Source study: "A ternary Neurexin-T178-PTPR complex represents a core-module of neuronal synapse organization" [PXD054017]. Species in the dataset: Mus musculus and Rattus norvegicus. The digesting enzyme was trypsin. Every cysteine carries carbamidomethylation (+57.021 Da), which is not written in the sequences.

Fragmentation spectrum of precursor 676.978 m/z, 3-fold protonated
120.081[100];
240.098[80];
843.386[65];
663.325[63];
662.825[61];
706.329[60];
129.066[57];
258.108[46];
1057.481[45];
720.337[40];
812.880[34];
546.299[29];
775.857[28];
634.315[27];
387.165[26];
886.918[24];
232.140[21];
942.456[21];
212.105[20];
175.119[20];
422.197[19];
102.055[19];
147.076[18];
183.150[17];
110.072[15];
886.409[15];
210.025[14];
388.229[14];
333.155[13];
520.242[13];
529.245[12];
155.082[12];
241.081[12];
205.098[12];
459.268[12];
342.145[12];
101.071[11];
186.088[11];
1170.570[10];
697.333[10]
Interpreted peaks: 120.081 imm F, 240.098 b(2)-H2O, 843.386 y(8), 663.325 y(13)++ iso1, 662.825 y(13)++, 706.329 y(7), 129.066 int AG, 258.108 b(2), 1057.481 y(10), 720.337 y(14)++, 812.880 y(16)++, 546.299 y(6), 775.857 y(15)-NH3++, 634.315 y(12)++, 387.165 b(3)-H2O, 886.918 y(17)++ iso1, 232.140 y(2), 942.456 y(9), 175.119 y(1), 422.197 y(8)++, 102.055 a(1), 110.072 imm H, 886.409 y(17)++, 388.229 y(4), 333.155 int QFG, 520.242 y(10)-H2O++, 529.245 y(10)++, 155.082 int GP, 241.081 b(2)-NH3, 205.098 int FG, 459.268 y(5), 101.071 imm Q, 186.088 int GQ, 1170.570 y(11)
Top candidate: EQFGQDGPIS[+27.9949]VHCSAGVGR, probability 90%
Elemental formula: C84H129N27O30S; Theoretical neutral mass: 2027.9119 Da; Observed mass: 2027.912 Da; Residues whose order the peaks leave open: E1-Q2, G4-Q5, G16-V17